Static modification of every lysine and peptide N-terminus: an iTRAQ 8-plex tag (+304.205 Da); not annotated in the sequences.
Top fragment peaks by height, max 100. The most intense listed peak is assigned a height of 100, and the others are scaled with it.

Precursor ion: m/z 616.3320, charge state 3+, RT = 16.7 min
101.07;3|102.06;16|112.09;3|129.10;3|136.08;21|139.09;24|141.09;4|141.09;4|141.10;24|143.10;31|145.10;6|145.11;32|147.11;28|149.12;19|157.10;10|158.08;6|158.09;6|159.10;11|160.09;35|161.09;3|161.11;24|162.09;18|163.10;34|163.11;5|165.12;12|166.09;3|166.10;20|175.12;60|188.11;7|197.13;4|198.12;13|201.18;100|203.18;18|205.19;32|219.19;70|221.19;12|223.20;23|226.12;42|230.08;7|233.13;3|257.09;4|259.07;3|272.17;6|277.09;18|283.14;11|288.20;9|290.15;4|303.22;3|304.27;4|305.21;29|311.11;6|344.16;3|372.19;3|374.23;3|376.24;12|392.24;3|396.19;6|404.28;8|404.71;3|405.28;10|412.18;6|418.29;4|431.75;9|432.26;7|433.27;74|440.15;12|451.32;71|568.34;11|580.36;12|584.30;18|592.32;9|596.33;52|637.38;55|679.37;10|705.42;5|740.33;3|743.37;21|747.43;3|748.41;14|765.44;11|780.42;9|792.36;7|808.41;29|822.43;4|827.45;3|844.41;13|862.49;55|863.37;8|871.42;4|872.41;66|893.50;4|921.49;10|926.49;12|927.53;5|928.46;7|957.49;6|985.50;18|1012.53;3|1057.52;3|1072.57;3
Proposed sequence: QYM(ox)ELPQGEK, 99%
Molecular formula: C67[13C]14H131N19[15N]2O25S
Theoretical neutral mass: 1845.9756 Da
Precursor mass error: -0.8 ppm
Intensity explained: 40%
Bonds covered: 9 of 9
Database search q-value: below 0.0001
Taxon: Acanthochromis polyacanthus
Fragment ions: 451.32 y1, 580.36 y2, 637.38 y3, 765.44 y4, 862.49 y5, 431.75 y5++, 433.27 b1, 596.33 b2, 743.37 b3, 872.41 b4, 985.50 b5, 747.43 y4-H2O, 748.41 y4-NH3, 679.37 b3-CH4SO, 808.41 b4-CH4SO, 921.49 b5-CH4SO, 405.28 a1, 568.34 a2, 844.41 a4, 283.14 internal PQG, 412.18 internal PQGE, 440.15 internal YM(ox)E, 101.07 Imm-Q, 102.06 Imm-E, 136.08 Imm-Y, 305.21 cleaved tag

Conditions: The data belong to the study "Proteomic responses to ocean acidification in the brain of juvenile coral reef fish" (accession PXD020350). Sampled organism(s): Acanthochromis polyacanthus. Recorded for this sample: material: whole brain; time: juvenile, 5 weeks old; extract: protein, tryptic peptides, SCX fractionated; mixed channels: control and elevated CO2 (short-term, long-term, inter-generational) for sensitive and tolerant parental phenotypes. Protease used: trypsin. MS used: Q Exactive HF.